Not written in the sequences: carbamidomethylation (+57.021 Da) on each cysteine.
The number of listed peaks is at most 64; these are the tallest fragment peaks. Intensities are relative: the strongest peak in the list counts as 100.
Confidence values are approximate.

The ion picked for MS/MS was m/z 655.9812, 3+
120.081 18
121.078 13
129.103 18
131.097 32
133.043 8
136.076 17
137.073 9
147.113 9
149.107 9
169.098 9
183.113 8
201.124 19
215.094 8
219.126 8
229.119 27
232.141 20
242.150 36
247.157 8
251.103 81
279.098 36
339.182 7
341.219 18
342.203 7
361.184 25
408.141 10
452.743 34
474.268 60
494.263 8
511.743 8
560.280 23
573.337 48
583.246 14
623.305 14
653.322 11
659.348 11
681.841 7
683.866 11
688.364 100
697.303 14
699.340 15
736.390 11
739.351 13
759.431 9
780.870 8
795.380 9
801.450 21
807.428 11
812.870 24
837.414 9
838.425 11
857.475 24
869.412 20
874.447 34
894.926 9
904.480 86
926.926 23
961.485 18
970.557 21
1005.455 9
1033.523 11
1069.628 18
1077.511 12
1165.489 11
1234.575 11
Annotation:
- C(cam) immonium, 133.04
- a2, 201.12
- b2, 229.12
- y2, 232.14
- b3, 342.20
- y3, 361.18
- y4, 474.27
- y5, 573.34
- b10(2+), 583.25
- y12(2+), 681.84
- y6, 688.36
- b12(2+), 697.30
- y13(2+), 739.35
- y14-CH4SO(2+), 780.87
- y7, 801.45
- y14(2+), 812.87
- y15-CH4SO(2+), 837.41
- y15(2+), 869.41
- y16-CH4SO(2+), 894.93
- y16(2+), 926.93
- y8, 961.49
- b9, 1005.46
- b10, 1165.49
- y11, 1234.58
Suggested sequence: LDIM(+15.99)DKGTDCLDVLEGR, 0.99
Molecular formula: C80H136N22O31S2
Share of listed intensity explained: 41%
From protein: Phragmoplastin DRP1C (DRP1C, Q8LF21)
Species: Arabidopsis thaliana
Observed mass: 1964.922 Da

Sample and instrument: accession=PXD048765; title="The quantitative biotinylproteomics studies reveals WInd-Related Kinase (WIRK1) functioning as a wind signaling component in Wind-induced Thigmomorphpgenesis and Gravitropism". Organism(s): Arabidopsis thaliana. Conditions of this sample: material: aerial parts; treatment: wind 4 m/s for 5 min; genotype: MKK1-TurboID transgenic. Spectra from Orbitrap Fusion Lumos.